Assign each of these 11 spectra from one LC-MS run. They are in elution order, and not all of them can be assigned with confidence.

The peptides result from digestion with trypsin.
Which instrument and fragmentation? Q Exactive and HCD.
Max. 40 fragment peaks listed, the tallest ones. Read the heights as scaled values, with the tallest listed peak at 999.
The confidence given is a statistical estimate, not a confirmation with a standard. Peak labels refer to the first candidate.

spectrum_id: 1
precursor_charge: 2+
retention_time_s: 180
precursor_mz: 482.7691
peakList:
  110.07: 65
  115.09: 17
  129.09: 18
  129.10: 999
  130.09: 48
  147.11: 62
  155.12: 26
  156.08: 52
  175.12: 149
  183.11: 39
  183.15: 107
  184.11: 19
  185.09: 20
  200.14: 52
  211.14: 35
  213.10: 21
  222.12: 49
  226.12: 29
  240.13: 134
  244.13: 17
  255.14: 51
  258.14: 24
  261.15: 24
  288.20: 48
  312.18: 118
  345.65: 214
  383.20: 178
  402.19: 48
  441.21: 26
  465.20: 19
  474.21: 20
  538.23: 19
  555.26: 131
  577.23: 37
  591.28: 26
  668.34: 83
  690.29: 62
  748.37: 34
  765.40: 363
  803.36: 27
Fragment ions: none
Sequence: not identified

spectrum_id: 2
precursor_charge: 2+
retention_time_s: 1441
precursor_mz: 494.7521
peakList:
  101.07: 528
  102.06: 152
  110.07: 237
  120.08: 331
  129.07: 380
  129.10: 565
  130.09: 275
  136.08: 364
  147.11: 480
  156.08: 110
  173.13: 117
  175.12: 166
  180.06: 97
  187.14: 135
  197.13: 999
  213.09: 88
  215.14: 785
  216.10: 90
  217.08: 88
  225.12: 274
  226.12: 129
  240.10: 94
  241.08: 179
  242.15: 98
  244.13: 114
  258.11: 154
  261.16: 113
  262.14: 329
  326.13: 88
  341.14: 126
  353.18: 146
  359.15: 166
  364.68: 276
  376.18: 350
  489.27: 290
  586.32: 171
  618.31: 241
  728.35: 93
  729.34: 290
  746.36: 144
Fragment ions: y1 147.11, y2 261.16, y5 618.31, b3 258.11, b7 728.35, y1-18 129.10, y1-17 130.09, y2-17 244.13, b3-18 240.10, b4-18 353.18, a1 102.06
Sequence: EAGILDENK
How sure: moderate

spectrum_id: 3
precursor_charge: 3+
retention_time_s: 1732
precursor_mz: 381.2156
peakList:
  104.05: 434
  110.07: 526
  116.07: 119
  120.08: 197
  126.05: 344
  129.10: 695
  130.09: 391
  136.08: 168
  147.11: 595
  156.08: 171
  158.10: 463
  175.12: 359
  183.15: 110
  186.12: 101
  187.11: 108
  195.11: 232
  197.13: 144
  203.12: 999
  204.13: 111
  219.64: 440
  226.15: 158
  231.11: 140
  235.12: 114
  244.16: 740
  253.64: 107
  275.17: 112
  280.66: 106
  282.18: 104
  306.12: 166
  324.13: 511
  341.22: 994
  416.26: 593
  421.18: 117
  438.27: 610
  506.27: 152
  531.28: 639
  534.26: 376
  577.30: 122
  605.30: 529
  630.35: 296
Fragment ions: y1 147.11, y2 244.16, y3 341.22, y4 438.27, y4(2+) 219.64, b3 324.13, b4 421.18, b5 534.26, b6 605.30, y1-18 129.10, y1-17 130.09, y2-18 226.15, b3-18 306.12, a5 506.27, a6 577.30, PP internal 195.11, VP internal 197.13, HP internal 235.12, PLA internal 282.18, immonium H 110.07
Sequence: ADHPLAVPPPK
How sure: very high
Modified residues: none
Order not shown by the fragments: A1-H3

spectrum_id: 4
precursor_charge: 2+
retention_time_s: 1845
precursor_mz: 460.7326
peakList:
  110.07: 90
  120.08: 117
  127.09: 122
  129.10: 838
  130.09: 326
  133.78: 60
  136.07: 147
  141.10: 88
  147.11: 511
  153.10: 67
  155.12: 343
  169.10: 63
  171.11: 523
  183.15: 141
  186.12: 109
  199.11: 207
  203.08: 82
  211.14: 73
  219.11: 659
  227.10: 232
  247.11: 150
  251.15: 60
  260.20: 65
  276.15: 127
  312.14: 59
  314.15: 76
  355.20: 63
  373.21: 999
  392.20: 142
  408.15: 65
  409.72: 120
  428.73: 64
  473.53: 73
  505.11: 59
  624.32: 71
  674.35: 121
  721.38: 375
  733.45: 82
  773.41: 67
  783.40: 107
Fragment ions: y1 147.11, y2 276.15, y3 373.21, y6 674.35, y7 773.41, b2 247.11, y1-18 129.10, y1-17 130.09, y3-18 355.20, b3-64 314.15, a2 219.11, precursor-64(2+) 428.73
Sequence: M(+15.99)VMAVPEK
How sure: high
Modified residues: oxidation on M1
Order not shown by the fragments: M3-V5

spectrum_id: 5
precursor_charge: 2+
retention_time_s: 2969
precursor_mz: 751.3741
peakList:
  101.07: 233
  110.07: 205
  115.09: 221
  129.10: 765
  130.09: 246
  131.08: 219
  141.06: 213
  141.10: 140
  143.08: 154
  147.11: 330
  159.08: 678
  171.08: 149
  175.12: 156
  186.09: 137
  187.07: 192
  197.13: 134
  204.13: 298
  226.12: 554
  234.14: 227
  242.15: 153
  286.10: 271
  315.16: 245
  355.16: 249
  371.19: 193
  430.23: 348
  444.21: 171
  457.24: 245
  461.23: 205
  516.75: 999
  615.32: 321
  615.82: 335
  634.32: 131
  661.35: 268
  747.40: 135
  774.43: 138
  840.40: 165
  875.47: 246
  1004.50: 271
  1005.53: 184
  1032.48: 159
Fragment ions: y1 147.11, y2 204.13, y4 461.23, y6 661.35, y7 774.43, y8 875.47, y9 1004.50, y11(2+) 615.32, b2 159.08, y1-18 129.10, y1-17 130.09, y3-18 315.16, y4-17 444.21, b2-18 141.06, a2 131.08, PQE internal 355.16, IQE internal 371.19, immonium Q 101.07, y11(2+) isotope 615.82
Sequence: SANPQETLSIQEGK
How sure: very high
Modified residues: none
Order not shown by the fragments: S1-A2, P4-Q5, S9-I10, Q11-E12

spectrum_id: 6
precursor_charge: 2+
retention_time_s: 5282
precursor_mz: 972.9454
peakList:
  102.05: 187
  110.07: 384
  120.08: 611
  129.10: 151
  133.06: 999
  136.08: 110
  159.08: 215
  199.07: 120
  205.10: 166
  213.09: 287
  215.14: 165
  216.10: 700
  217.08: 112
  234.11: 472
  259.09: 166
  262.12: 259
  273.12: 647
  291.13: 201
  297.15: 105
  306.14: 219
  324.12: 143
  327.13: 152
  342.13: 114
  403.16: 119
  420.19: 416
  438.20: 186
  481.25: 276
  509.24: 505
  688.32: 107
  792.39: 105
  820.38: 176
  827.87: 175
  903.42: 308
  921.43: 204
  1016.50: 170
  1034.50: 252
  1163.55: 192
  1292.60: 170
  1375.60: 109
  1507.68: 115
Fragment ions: none
Sequence: no confident match

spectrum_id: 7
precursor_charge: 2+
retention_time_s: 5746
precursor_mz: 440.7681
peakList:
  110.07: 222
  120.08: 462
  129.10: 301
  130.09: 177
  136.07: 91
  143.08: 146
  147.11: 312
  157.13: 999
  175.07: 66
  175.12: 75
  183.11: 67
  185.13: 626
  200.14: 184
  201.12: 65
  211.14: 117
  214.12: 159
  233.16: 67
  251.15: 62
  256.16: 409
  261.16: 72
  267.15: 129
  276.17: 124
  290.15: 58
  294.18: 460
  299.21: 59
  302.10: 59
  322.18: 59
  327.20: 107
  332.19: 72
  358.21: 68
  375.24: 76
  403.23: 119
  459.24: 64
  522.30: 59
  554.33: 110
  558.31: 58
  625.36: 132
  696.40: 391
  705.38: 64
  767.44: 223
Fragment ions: none
Sequence: no confident match

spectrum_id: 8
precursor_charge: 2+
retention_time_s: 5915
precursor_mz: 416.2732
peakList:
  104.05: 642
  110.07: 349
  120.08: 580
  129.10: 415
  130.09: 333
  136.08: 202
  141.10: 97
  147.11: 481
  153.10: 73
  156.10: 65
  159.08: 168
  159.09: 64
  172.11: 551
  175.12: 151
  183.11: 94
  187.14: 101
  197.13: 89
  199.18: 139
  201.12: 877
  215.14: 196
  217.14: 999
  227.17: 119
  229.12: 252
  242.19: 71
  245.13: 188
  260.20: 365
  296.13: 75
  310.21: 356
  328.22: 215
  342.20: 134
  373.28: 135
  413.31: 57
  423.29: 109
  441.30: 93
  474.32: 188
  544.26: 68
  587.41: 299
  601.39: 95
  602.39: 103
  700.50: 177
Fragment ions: y1 147.11, y2 260.20, y3 373.28, y4 474.32, y5 587.41, y6 700.50, b2 245.13, y1-18 129.10, y1-17 130.09, y2-18 242.19, a2 217.14, LLT-18 internal 310.21, LLT internal 328.22, LLTL internal 441.30, immonium M 104.05
Sequence: MLLTLLK
How sure: high
Other candidates: MILTLLK (very low)
I/L variants: identical fragment masses.
Modified residues: none
Order not shown by the fragments: none

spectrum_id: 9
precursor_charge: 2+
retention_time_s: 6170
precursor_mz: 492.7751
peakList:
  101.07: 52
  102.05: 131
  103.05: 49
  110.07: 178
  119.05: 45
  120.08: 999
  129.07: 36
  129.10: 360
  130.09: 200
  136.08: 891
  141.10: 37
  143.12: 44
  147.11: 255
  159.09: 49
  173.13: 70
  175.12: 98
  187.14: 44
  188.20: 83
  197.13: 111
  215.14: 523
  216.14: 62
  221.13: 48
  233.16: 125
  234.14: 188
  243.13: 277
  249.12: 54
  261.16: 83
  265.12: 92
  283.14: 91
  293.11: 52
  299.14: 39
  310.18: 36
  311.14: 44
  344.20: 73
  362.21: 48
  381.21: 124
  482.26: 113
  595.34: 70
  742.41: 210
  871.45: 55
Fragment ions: y1 147.11, y2 234.14, y3 381.21, y4 482.26, y5 595.34, y6 742.41, y7 871.45, b2 243.13, y1-18 129.10, y1-17 130.09, y2-18 216.14, a2 215.14, a3 362.21, TF-28 internal 221.13, FL-28 internal 233.16, TF internal 249.12, FL internal 261.16, immonium E 102.05, immonium F 120.08
Sequence: LEFLTFSK
How sure: very high
Modified residues: none
Source protein: HECT-type E3 ubiquitin transferase (DASC09_020090, A0AAV5QJ87)
Order not shown by the fragments: none

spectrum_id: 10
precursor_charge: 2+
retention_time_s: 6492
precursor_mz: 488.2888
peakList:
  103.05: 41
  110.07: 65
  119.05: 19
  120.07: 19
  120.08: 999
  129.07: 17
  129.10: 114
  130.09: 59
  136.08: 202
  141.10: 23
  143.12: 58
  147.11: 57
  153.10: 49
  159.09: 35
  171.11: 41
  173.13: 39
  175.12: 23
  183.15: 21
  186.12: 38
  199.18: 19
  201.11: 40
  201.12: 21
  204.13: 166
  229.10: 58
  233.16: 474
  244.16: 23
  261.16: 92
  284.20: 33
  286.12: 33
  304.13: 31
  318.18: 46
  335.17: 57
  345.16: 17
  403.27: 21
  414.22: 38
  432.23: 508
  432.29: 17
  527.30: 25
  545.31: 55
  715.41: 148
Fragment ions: y1 147.11, y2 204.13, y3 335.17, y4 432.23, y5 545.31, y7 715.41, b2 261.16, b3 318.18, y1-18 129.10, y1-17 130.09, y2-18 186.12, y4-18 414.22, a2 233.16, LG-28 internal 143.12, LG internal 171.11, PM-28 internal 201.11, PM internal 229.10, LGI internal 284.20, PMG internal 286.12, immonium F 120.08
Sequence: FLGIIPMGK
How sure: very high
Modified residues: none
Order not shown by the fragments: F1-L2

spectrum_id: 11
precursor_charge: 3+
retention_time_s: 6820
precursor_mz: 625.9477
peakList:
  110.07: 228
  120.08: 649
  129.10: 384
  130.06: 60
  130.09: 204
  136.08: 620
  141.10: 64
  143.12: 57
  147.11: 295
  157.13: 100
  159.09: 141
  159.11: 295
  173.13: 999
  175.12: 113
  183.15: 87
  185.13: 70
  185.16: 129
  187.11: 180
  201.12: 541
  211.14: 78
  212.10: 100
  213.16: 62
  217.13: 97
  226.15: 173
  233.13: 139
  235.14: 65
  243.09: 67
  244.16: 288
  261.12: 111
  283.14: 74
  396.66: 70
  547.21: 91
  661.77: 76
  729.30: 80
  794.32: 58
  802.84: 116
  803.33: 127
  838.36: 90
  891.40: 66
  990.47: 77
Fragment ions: none
Sequence: not identified